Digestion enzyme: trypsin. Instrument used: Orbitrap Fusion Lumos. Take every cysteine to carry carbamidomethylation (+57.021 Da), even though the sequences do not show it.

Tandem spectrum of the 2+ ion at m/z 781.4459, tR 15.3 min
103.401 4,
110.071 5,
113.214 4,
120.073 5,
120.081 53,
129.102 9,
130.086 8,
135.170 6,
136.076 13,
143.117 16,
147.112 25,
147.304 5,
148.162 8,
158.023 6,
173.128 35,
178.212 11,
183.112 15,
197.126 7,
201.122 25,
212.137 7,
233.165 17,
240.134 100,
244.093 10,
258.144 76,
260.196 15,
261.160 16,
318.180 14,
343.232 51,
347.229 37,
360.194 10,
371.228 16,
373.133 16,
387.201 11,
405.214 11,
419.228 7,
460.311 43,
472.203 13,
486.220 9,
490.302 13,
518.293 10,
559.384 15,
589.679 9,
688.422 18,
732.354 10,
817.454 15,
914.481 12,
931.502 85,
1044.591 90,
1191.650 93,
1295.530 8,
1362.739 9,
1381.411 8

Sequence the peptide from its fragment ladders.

For the precursor at m/z 781.4459 in charge state 2+, the neutral mass is 1560.877 Da.

The y-ion series, read from the C-terminus, with a start of 19.018 (water plus a proton):
y1 147.112: +128.094 = K
y2 260.196: +113.084 = L/I
y3 347.229: +87.033 = S
y4 460.311: +113.082 = L/I
y5 559.384: +99.073 = V
y6 688.422: +129.038 = E
y7 817.454: +129.032 = E
y8 931.502: +114.048 = N
y9 1044.591: +113.089 = L/I
y10 1191.650: +147.059 = F
The gap from the last y ion to the whole peptide (MH+) is 370.23, which corresponds to a gap that this step does not resolve

b series, read from the N-terminus, beginning at a proton (1.007):
b2 201.122: +200.115 = a gap, perhaps L/I + S, or T + V
b3 258.144: +57.022 = G
b4 371.228: +113.084 = L/I
b5 518.293: +147.065 = F

Result: [200.115 Da]GLFLNEEVLSLK, incomplete where a mass is shown. Mass does not tell L from I, so L stands for either.

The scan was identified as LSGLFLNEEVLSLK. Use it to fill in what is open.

- LS: calculated 200.116, observed 200.115
Peptide mass: 1560.876 Da (calculated).

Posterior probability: 99%
Identified fragments:
mz,ion
120.081,imm(F)
129.102,y1-H2O
130.086,y1-NH3
147.112,y1
173.128,a2
183.112,b2-H2O
201.122,b2
233.165,int LF-CO
240.134,b3-H2O
244.093,int NE
258.144,b3
260.196,y2
261.160,int LF
318.180,int GLF
343.232,a4
347.229,y3
371.228,b4
373.133,int NEE
405.214,int SGLF
460.311,y4
472.203,int NEEV
486.220,int LNEE
490.302,a5
518.293,b5
559.384,y5
688.422,y6
817.454,y7
914.481,y8-NH3
931.502,y8
1044.591,y9
1191.650,y10